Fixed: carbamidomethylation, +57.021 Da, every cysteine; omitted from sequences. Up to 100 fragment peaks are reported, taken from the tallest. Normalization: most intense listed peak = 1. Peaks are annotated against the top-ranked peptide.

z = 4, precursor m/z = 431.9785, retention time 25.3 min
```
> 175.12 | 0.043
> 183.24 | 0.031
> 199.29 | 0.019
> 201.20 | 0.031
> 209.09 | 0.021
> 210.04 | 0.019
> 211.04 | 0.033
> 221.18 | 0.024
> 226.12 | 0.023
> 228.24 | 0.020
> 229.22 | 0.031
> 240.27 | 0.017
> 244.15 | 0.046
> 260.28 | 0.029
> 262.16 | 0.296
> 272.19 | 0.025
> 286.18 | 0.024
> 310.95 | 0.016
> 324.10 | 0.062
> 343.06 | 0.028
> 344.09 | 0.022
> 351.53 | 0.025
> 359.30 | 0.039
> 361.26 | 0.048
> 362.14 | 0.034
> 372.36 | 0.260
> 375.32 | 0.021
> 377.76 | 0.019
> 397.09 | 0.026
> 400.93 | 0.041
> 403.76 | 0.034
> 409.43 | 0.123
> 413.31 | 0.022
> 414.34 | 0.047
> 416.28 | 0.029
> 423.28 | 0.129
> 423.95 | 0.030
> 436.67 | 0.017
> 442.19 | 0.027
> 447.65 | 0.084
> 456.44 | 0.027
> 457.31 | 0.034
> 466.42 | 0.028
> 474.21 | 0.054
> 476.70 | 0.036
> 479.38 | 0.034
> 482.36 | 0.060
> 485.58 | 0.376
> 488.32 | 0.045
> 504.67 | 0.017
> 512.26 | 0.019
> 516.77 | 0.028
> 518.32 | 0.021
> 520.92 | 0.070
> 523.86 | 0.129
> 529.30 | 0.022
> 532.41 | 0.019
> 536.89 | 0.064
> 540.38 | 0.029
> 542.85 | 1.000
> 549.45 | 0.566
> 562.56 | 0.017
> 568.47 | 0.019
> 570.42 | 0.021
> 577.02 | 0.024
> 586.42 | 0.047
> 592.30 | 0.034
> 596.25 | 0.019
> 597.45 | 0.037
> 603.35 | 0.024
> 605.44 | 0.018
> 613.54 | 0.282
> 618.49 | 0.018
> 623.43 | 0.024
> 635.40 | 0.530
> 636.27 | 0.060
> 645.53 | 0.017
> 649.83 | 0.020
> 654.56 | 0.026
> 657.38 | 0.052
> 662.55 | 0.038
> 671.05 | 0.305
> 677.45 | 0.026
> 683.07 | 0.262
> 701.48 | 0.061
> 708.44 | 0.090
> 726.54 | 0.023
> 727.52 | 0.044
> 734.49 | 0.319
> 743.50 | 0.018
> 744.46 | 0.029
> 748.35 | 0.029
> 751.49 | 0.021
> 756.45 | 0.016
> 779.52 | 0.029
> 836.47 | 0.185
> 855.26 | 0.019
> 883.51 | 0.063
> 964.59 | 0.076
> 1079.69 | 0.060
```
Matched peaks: y(1) (175.12), y(2) (262.16), y(4) (474.21), y(6)++ (372.36), y(9)++ (520.92), y(10)++ (549.45), y(11)++ (613.54), y(11)+++ (409.43), y(12)++ (671.05), y(12)+++ (447.65), y(13)++ (727.52), y(14)+++ (523.86), y(15)+++ (542.85), b(3) (272.19), b(9)-NH3 (836.47), y(8)++ or y(13)+++ (485.58)
Top candidate: VGDLDKGAPELRPDSR
Est. probability: 99%
Competing matches: none in contention
PTMs: none | Formula: C72H121N23O26 | Error: -0.2 ppm | Measured neutral mass: 1723.885 Da

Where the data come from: Experimental condition: run type: fraction series; organism: Candidatus Nanohaloarchaeum antarcticus with Halorubrum lacusprofundi (enrichment co-culture); material: cells (whole cell protein extract); extract: SDS-PAGE gel slice, in-gel trypsin digest; fraction: gel slice 175-315 kDa. The proteins were cleaved with trypsin. The instrument was Orbitrap Fusion Lumos. Low-resolution MS/MS; allow 0.5 m/z on fragment masses.